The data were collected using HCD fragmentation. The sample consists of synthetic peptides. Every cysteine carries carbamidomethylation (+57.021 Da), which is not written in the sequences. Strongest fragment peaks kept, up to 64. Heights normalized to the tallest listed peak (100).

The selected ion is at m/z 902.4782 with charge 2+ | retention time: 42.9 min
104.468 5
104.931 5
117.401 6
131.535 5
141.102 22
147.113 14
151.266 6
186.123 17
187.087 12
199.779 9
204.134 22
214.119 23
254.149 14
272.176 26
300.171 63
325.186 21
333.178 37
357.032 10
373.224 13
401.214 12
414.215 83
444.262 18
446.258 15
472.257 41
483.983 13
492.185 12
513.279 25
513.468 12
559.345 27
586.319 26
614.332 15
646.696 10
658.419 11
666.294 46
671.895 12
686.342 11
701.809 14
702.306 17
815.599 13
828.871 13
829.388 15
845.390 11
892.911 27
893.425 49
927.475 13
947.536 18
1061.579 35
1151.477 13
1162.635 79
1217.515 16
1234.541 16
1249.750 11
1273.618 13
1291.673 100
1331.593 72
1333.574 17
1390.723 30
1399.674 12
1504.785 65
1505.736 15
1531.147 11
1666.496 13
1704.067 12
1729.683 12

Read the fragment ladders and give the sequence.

The precursor ion at m/z 902.4782 carries charge 2+, so its neutral mass is 1802.942 Da.

Here is the y series, read from the C-terminus and starting from water plus a proton (19.018):
y1 147.113: +128.095 = K
y2 204.134: +57.021 = G
y3 333.178: +129.044 = E
y4 446.258: +113.080 = L/I
y5 559.345: +113.087 = L/I
y6 658.419: +99.074 = V
y? 947.536: +289.117 = a gap, left open
y? 1061.579: +114.043 = N
y? 1162.635: +101.056 = T
y? 1291.673: +129.038 = E
y? 1390.723: +99.050 = V
y? 1504.785: +114.062 = N
Subtract the last y ion from the whole peptide (MH+): 299.16 = a gap that fits L/I + W (order open)

b series (read from the N-terminus; start 1.007, a proton):
b2 300.171: +299.164 = a gap that fits L/I + W (order open)
b3 414.215: +114.044 = N
b4 513.279: +99.064 = V

Sequence with mass gaps: <gap 299.164>NVETN<gap 289.117>VLLEGK. Mass does not tell L from I, so L stands for either.

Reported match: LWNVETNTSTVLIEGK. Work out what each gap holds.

LW weighs 299.163, for the gap of 299.164.
TST weighs 289.127, for the gap of 289.117.
Whole peptide: calculated 1802.941 Da, measured 1802.942.

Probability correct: 99%
Identified fragments:
  147.113 y1
  186.123 y2-18
  204.134 y2
  214.119 internal NV
  272.176 a2
  300.171 b2
  333.178 y3
  414.215 b3
  446.258 y4
  513.279 b4
  559.345 y5
  658.419 y6
  947.536 y9
  1061.579 y10
  1162.635 y11
  1291.673 y12
  1390.723 y13
  1504.785 y14